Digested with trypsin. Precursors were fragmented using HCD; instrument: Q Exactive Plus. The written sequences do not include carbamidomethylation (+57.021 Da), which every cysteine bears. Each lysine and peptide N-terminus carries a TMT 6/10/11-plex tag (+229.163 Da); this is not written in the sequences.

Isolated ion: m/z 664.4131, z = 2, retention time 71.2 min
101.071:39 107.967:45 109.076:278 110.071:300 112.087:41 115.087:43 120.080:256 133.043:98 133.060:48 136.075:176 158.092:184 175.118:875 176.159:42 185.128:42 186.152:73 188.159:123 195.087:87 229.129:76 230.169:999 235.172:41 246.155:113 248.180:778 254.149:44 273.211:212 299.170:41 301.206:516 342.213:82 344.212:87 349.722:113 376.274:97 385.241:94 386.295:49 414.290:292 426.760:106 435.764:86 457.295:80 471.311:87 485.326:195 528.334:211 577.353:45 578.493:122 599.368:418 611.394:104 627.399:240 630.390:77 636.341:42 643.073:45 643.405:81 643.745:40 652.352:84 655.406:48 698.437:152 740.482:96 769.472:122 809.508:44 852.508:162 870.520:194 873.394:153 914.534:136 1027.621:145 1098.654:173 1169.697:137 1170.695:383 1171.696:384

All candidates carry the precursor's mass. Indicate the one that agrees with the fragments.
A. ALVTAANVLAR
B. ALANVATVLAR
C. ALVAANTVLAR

B, namely ALANVATVLAR. The matched b and y ions number 7 for A, 12 for B and 8 for C.

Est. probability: 0.99
Fragment assignments:
mz,ion
230.169,tag ion
175.118,y1
301.206,b1
599.368,b4
414.290,b2
273.211,a1
485.326,b3
870.520,b7
158.092,y1-17
852.508,b7-18
698.437,b5
1027.621,y10
914.534,y9
769.472,b6
246.155,y2
385.241,int(ATVL)
342.213,y3-17
630.390,y6
229.129,y2-17
386.295,a2
655.406,p-18^2
299.170,int(LAN)
112.087,imm R-17